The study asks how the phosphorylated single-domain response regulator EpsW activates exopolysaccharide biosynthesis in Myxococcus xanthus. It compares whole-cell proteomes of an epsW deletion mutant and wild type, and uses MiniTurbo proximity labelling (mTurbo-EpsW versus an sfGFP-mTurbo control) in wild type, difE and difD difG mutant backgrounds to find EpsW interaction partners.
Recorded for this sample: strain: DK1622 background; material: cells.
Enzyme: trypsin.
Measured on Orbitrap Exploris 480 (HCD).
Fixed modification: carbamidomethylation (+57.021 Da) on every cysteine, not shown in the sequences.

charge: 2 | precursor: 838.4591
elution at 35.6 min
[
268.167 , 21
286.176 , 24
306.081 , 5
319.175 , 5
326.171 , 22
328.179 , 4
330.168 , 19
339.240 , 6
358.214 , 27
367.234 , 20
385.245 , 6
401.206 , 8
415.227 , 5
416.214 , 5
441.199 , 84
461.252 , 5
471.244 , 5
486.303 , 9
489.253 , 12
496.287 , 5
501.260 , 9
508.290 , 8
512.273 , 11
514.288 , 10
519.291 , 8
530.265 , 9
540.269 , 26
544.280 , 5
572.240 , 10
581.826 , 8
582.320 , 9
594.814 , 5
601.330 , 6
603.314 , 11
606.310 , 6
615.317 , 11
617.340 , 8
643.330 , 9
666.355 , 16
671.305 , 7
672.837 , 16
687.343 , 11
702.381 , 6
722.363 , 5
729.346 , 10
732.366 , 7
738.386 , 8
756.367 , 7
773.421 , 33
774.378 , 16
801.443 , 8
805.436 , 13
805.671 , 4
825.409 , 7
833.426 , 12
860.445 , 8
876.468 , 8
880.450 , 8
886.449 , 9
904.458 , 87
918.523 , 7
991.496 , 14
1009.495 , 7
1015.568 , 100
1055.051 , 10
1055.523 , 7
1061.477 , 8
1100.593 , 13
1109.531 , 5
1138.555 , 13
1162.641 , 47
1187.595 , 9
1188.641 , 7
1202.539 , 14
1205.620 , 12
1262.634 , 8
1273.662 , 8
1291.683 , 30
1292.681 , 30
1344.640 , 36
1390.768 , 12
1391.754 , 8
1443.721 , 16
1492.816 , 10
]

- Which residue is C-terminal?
  Lysine, i.e. K.

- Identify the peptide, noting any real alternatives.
  * AITVEFPITSDELLK (99%)

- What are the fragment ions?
  268.167 b3-H2O; 286.176 b3; 330.168 internal TVE; 358.214 internal FPI; 367.234 b4-H2O; 385.245 b4; 471.244 internal DELL; 508.290 y9^2+; 514.288 b5; 581.826 y10^2+; 617.340 y5; 687.343 y6-NH3; 805.436 y7; 918.523 y8; 1015.568 y9; 1162.641 y10; 1273.662 y11-H2O; 1291.683 y11; 1292.681 y11 M+1; 1390.768 y12

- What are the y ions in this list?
  y5, y7, y8, y9, y10, y11 and y12.

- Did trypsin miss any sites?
  Count: 0.

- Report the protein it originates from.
  Heat-inducible transcription repressor HrcA (hrcA, Q1CXN0), residues 164 to 178.